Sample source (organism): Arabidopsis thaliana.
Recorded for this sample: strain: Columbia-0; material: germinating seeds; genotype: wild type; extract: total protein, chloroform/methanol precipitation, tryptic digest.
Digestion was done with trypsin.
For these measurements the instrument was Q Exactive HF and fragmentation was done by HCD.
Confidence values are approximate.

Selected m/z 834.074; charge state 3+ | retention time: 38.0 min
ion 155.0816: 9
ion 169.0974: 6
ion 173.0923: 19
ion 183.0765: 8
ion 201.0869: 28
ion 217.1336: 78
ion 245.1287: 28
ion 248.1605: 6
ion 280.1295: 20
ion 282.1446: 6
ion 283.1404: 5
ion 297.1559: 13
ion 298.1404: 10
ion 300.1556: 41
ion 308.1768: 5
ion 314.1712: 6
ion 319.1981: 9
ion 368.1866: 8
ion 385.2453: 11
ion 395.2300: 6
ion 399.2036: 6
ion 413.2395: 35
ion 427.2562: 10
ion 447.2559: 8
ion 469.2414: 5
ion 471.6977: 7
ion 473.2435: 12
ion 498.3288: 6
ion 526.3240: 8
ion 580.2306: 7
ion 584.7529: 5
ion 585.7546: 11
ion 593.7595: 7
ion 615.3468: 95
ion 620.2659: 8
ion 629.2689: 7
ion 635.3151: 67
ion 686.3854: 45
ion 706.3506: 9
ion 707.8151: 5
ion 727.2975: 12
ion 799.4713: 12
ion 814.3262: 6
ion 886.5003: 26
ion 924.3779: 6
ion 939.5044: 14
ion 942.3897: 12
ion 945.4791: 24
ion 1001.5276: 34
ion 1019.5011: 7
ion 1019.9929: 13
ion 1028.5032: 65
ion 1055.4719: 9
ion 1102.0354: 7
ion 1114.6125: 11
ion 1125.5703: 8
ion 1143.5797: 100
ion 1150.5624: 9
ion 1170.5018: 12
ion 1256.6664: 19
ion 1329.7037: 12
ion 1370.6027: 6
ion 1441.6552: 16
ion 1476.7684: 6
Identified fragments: 248.1605 (y2), 319.1981 (y3), 447.2559 (y4), 615.3468 (y6), 308.1768 (y6++), 686.3854 (y7), 799.4713 (y8), 886.5003 (y9), 1001.5276 (y10), 1114.6125 (y11), 1329.7037 (y13), 1476.7684 (y14), 1028.5032 (y19++), 1102.0354 (y20++), 1150.5624 (y21++), 201.0869 (b2), 298.1404 (b3), 1019.5011 (y19-H2O++), 1019.9929 (y19-NH3++), 183.0765 (b2-H2O), 280.1295 (b3-H2O), 173.0923 (a2), 169.0974 (int. AP), 217.1336 (int. PF-CO), 245.1287 (int. PF), 283.1404 (int. PNA), 297.1559 (int. PAQ), 469.2414 (int. PAQAT), 580.2306 (int. PNAC[Carbamidomethyl]H), 727.2975 (int. PNAC[Carbamidomethyl]HF)
Call: EAPFPNAC[Carbamidomethyl]HFSQIN[Deamidated]SLAPAQATK - high
Modifications: carbamidomethylation on C8 and deamidation on N14 | Monoisotopic mass: 2499.1853 Da | Bonds covered: 14 of 22 | Observed mass: 2499.200 Da | Residues whose order the peaks leave open: E1-A2, P5-H9, S11-Q12, P18-A19, T22-K23